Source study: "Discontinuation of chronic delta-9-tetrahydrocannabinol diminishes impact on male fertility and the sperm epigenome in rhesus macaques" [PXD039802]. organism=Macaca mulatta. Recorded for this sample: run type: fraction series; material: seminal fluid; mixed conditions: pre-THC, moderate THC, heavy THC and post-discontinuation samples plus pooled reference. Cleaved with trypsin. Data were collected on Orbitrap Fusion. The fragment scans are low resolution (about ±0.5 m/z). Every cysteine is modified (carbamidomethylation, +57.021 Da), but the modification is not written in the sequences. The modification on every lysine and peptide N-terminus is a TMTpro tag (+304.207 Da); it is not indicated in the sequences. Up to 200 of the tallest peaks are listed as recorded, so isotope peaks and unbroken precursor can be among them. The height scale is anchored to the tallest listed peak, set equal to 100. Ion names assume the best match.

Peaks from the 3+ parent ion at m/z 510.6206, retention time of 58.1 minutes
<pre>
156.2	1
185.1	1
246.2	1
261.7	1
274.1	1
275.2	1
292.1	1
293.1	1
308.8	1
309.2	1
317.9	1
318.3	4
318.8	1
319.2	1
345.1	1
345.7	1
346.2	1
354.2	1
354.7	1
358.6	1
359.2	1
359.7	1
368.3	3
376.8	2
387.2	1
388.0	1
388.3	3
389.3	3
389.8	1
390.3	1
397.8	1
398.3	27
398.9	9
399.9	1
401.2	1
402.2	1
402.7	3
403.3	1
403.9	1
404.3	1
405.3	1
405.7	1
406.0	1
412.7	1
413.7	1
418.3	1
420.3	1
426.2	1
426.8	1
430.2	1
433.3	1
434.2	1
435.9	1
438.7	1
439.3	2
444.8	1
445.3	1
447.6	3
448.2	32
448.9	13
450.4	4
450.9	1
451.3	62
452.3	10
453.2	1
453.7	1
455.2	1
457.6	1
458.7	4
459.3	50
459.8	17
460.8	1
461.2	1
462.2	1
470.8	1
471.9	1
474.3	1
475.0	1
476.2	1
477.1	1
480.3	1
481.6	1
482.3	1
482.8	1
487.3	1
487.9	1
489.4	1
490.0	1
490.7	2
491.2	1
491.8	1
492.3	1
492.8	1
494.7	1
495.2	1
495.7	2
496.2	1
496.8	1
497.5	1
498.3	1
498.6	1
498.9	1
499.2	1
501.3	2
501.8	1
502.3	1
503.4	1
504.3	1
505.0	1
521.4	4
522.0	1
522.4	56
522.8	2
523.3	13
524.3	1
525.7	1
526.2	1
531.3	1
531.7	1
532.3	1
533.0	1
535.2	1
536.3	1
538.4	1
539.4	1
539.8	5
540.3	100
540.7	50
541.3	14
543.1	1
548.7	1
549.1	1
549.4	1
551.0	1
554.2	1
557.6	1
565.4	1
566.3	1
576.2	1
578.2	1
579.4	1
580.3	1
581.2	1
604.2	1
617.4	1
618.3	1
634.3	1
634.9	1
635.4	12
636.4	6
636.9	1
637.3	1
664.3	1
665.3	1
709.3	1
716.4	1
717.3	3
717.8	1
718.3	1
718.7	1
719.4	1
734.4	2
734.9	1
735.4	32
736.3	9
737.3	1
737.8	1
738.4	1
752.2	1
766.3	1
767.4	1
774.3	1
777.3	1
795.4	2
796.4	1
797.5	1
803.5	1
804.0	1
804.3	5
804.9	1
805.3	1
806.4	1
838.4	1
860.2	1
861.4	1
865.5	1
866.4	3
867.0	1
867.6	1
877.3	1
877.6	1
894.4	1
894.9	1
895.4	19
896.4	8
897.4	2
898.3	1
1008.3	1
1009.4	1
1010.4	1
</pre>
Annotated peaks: y(3)²⁺ 318.3, b(4)²⁺ 368.3, y(4)-H2O²⁺ 389.3, y(4)²⁺ 398.3, b(5)²⁺ or y(5)²⁺ 448.2, y(1) 451.3, y(1) iso1 452.3, b(6)-H2O²⁺ 495.7, y(2) 522.4, b(7)²⁺ 540.3, y(3) 635.4, b(3) 636.4, b(4)-H2O 717.3, b(4) 735.4, b(4) iso1 736.3, y(4) 795.4, y(4) iso1 796.4, b(5) 895.4, b(5) iso1 896.4
Candidate: DDTVCLAK
Confidence: confident
PTMs: only the fixed ones
Molecular formula: C53[13C]14H114N12[15N]4O21S
Precursor error: -1.1 ppm
Matched intensity: 59%
Cleavages seen: 5 of 7
Measured neutral mass: 1528.840 Da